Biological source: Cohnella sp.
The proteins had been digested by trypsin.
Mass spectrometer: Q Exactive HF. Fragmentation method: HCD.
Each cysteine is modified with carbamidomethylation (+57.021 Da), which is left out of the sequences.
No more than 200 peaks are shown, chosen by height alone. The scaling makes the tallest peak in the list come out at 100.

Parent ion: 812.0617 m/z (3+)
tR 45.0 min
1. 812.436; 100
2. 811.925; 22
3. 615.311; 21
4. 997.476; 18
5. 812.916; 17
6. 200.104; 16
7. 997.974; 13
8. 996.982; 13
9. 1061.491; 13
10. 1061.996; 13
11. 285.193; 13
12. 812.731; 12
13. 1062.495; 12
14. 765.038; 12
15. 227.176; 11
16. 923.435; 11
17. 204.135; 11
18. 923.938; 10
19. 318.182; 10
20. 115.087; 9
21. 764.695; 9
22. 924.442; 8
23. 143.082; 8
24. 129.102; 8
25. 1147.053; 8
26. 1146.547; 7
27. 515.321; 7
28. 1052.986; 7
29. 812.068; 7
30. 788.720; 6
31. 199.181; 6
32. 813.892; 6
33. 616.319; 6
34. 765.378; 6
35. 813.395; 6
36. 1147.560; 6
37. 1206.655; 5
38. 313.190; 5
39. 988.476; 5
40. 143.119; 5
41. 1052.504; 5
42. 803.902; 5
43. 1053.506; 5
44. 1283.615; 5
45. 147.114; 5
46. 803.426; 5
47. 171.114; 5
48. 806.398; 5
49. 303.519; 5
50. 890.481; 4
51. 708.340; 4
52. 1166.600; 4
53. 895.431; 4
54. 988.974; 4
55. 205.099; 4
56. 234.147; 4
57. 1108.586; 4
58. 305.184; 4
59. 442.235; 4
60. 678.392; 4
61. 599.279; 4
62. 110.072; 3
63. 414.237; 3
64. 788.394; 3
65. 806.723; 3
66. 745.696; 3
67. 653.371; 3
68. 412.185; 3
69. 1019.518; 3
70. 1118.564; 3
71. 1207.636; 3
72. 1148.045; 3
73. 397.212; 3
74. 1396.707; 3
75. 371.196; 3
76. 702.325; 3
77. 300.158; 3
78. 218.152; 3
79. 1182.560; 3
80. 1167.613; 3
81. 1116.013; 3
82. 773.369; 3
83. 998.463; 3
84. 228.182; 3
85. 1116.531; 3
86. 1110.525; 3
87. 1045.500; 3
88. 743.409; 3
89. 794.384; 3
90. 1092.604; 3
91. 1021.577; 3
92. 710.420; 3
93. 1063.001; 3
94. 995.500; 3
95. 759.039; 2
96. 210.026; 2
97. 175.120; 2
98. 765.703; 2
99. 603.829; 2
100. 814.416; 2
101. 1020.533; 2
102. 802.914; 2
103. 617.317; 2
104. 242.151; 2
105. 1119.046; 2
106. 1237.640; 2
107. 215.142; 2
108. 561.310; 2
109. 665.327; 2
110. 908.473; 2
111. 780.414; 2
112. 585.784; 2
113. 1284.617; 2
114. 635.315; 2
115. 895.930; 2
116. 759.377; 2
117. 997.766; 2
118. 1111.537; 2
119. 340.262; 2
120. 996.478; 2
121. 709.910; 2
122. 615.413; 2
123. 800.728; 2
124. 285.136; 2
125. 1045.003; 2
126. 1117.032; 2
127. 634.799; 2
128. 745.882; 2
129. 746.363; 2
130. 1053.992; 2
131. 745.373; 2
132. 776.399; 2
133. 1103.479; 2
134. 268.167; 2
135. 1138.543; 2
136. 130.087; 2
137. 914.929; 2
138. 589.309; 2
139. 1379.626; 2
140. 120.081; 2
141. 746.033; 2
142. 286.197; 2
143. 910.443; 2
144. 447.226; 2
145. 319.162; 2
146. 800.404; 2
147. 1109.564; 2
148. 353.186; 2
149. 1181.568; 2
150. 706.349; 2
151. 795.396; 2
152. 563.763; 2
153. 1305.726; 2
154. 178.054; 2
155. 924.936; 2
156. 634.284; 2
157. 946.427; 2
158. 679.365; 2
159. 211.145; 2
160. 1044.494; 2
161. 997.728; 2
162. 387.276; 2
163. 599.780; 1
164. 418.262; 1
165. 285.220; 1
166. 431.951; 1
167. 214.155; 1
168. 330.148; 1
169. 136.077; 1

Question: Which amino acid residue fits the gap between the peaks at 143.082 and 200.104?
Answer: The two peaks differ by 57.022; this matches glycine (G), residue mass 57.021.

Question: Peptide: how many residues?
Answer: 22 residues in total.

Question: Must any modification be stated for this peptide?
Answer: None to report.

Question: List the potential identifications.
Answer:
1. AAGLEFGYHNHAFEFKPAQDGK: 0.99

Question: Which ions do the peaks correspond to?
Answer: [(110.072, "Imm-H"), (115.087, "a2"), (120.081, "Imm-F"), (129.102, "y1-H2O"), (130.087, "y1-NH3"), (136.077, "Imm-Y"), (143.082, "b2"), (143.119, "int. GL-CO"), (147.114, "y1"), (171.114, "int. GL"), (200.104, "b3"), (204.135, "y2"), (205.099, "int. FG"), (242.151, "int. AGL"), (285.193, "a4"), (286.197, "a4 M+1"), (300.158, "int. GLE"), (313.190, "b4"), (319.162, "y3"), (371.196, "int. AGLE"), (412.185, "int. PAQD"), (414.237, "a5"), (442.235, "b5"), (447.226, "y4"), (561.310, "a6"), (589.309, "b6"), (599.279, "b11 2+"), (599.780, "b11 2+ M+1"), (615.311, "y6"), (616.319, "y6 M+1"), (617.317, "y6 M+2"), (634.799, "b12 2+"), (708.340, "b13 2+"), (743.409, "y7"), (745.696, "y19 3+"), (746.033, "y19 3+ M+1"), (746.363, "y19 3+ M+2"), (806.398, "precursor-NH3 3+"), (890.481, "y8"), (910.443, "b16 2+"), (914.929, "y16-NH3 2+"), (923.435, "y16 2+"), (923.938, "y16 2+ M+1"), (924.442, "y16 2+ M+2"), (924.936, "y16 2+ M+3"), (988.476, "y17-NH3 2+"), (988.974, "y17-NH3 2+ M+1"), (996.982, "y17 2+"), (997.476, "y17 2+ M+1"), (997.974, "y17 2+ M+2"), (1019.518, "y9"), (1052.504, "y18-H2O 2+"), (1052.986, "y18-NH3 2+"), (1061.491, "y18 2+"), (1061.996, "y18 2+ M+1"), (1062.495, "y18 2+ M+2"), (1063.001, "y18 2+ M+3"), (1116.013, "b20 2+"), (1146.547, "y20 2+"), (1147.053, "y20 2+ M+1"), (1147.560, "y20 2+ M+2"), (1166.600, "y10"), (1167.613, "y10 M+1"), (1237.640, "y11")]